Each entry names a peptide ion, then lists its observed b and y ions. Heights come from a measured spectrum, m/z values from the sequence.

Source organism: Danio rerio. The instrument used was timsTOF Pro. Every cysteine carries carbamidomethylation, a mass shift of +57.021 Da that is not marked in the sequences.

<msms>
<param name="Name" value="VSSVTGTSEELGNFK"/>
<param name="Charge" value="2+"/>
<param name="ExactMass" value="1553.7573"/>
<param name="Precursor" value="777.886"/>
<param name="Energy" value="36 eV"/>
<m_z>274.1397 294.1812 373.2082 408.2242 465.2456 474.2558 531.2773 578.3297 632.3250 707.3723 719.3570 836.4149 923.4469 977.4422 1024.4945 1081.5160 1090.5262 1182.5637 1281.6321</m_z>
<height>41 23 85 66 41 37 65 33 41 49 100 48 90 25 22 23 21 87 26</height>
<ion>"b3" "y2" "b4" "y3" "y4" "b5" "b6" "y5" "b7" "y6" "b8" "y7" "y8" "b10" "y9" "y10" "b11" "y11" "y12"</ion>
</msms>

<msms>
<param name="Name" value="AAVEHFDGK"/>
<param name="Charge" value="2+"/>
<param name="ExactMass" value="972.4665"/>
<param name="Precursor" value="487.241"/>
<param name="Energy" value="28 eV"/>
<m_z>319.1612 466.2296 508.2514 603.2885 655.3198 732.3311 770.3468 831.3995 902.4366</m_z>
<height>48 29 43 71 11 54 100 23 35</height>
<ion>"y3" "y4" "b5" "y5" "b6" "y6" "b7" "y7" "y8"</ion>
</msms>

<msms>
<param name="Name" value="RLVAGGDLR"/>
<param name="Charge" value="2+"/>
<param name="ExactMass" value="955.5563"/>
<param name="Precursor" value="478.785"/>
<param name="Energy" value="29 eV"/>
<m_z>288.2030 369.2609 497.3195 517.2729 554.3409 588.3100 669.3679 687.3784 782.4519 800.4625</m_z>
<height>71 28 47 100 45 33 35 55 69 76</height>
<ion>"y2" "b3" "b5" "y5" "b6" "y6" "b7" "y7" "b8" "y8"</ion>
</msms>

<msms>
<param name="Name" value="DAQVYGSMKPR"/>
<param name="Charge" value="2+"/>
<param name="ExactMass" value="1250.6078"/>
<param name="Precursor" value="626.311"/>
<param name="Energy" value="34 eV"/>
<m_z>272.1717 315.1299 400.2667 414.1983 531.3072 577.2617 618.3392 675.3607 838.4240 852.3557 937.4924 1065.5510 1077.5034</m_z>
<height>25 59 4 20 26 4 12 83 100 4 28 9 4</height>
<ion>"y2" "b3" "y3" "b4" "y4" "b5" "y5" "y6" "y7" "b8" "y8" "y9" "b10"</ion>
</msms>

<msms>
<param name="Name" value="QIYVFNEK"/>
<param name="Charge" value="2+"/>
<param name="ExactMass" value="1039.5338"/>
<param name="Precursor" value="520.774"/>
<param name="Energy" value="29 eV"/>
<m_z>276.1554 390.1983 405.2133 537.2667 636.3351 799.3985 894.4356 912.4825</m_z>
<height>21 42 4 100 34 22 4 11</height>
<ion>"y2" "y3" "b3" "y4" "y5" "y6" "b7" "y7"</ion>
</msms>

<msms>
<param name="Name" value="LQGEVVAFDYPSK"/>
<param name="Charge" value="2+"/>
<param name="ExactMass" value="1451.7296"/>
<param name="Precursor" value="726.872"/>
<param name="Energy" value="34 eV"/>
<m_z>242.1499 299.1714 331.1976 428.2140 494.2609 527.2824 756.3563 827.3934 926.4618 1025.5303 1211.5942</m_z>
<height>13 36 100 67 46 57 17 25 46 25 13</height>
<ion>"b2" "b3" "y3" "b4" "y4" "b5" "y6" "y7" "y8" "y9" "y11"</ion>
</msms>

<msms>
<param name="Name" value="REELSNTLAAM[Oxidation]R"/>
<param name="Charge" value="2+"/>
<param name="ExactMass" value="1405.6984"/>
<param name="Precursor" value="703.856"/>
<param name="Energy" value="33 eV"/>
<m_z>286.1510 322.1544 393.1915 415.1936 464.2286 528.2776 577.3126 678.3604 729.3526 792.4033 830.4003 879.4353 943.4843 992.5193 1014.5214 1085.5586 1121.5619 1250.6045</m_z>
<height>79 100 62 65 96 92 17 19 81 71 50 48 21 63 19 38 17 44</height>
<ion>"b2" "y2" "y3" "b3" "y4" "b4" "y5" "y6" "b6" "y7" "b7" "y8" "b8" "y9" "b9" "b10" "y10" "y11"</ion>
</msms>